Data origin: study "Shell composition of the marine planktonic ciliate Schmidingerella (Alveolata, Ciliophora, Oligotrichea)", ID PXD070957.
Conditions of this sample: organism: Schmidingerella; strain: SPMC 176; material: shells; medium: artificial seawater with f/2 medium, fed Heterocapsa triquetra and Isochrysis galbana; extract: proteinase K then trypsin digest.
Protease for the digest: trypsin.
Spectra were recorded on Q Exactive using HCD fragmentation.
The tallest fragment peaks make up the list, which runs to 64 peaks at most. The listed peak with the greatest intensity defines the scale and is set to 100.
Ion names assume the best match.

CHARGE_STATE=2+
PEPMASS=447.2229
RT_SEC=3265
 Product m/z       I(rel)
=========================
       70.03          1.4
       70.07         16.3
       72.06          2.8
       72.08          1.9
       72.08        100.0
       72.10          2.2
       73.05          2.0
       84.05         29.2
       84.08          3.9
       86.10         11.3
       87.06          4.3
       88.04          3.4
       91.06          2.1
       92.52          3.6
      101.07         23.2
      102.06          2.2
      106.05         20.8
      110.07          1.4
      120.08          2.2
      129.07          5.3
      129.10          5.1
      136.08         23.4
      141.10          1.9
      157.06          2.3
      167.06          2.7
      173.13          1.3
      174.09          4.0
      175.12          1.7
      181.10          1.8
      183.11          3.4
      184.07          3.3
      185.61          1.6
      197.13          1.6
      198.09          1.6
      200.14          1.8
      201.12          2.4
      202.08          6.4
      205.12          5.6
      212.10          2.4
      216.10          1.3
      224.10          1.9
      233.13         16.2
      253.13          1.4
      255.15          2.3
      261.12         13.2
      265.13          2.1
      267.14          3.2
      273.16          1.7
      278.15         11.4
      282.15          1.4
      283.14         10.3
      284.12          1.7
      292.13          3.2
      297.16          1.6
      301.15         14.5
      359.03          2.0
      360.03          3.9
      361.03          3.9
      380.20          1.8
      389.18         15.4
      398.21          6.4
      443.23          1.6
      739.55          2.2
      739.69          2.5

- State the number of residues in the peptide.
  It contains 8 residues.

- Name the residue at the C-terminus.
  Serine (S)

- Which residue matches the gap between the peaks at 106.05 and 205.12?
  Observed difference: 99.07. Matching residue: valine (V). Residue mass: 99.07.

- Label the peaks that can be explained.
  y1 +S at 106.05, y2 +V at 205.12, b2 +NS at 202.08, b3 +V at 301.15, b4 +P at 398.21, y1-H2O at 88.04, b2-H2O at 184.07, b3-H2O at 283.14, b3-NH3 at 284.12, b4-H2O at 380.20, a1 at 87.06, a2 at 174.09, a3 at 273.16, int VP at 197.13, int PY-CO at 233.13, int PY at 261.12, int YQ at 292.13, int PYQ at 389.18, imm(P) at 70.07, imm(V) at 72.08, imm(Q-NH3) at 84.05, imm(Q) at 101.07, imm(Y) at 136.08

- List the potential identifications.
  NSVPYQVS
Assignment confidence: 95%